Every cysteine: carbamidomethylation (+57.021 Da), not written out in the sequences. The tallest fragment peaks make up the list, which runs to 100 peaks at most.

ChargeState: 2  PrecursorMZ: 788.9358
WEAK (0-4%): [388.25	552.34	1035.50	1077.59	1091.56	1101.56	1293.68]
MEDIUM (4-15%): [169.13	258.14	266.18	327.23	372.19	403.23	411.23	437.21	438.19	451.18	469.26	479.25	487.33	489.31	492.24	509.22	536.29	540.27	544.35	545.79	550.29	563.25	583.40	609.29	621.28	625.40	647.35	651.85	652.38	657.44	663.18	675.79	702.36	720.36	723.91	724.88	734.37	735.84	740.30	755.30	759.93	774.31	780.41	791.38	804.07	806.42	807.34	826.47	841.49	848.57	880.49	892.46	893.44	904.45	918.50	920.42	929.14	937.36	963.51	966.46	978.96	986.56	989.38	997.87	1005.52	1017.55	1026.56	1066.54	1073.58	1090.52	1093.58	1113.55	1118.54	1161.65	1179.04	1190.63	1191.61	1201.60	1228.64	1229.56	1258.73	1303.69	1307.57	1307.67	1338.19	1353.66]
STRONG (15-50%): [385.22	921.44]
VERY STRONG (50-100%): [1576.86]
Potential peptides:
- RLDFMAWLGVIQK, very likely, 90%
Modified residues: none | Monoisotopic mass: 1575.8596 Da | Error: -1.6 ppm | Matched intensity: 27% | Protein match: Arf-GAP with Rho-GAP domain, ANK repeat and PH domain-containing protein 1 (Arap1, Q4LDD4) | Residues: 941-953 | Species: Mus musculus
Labelled peaks:
| m/z | ion |
|---|---|
| 258.14 | y2-NH3 |
| 385.22 | b3 |
| 388.25 | y3 |
| 487.33 | y4 |
| 544.35 | y5 |
| 545.79 | b9++ |
| 651.85 | b11++ |
| 657.44 | y6 |
| 734.37 | b6 |
| 780.41 | precursor-NH3++ |
| 826.47 | y7-NH3 |
| 1307.67 | y11 |
| 1576.86 | precursor |

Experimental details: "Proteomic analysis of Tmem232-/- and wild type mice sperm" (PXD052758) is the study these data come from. Sample source (organism): Mus musculus. The sample: material: sperm from caudal epididymis; time: 8 weeks old; multiplexed genotypes: Tmem232 knockout and wild type. Protease used: trypsin. Data acquired on timsTOF Pro. Peaks come from MaxQuant's processed lists, in which most multiply charged fragments are given as 1+.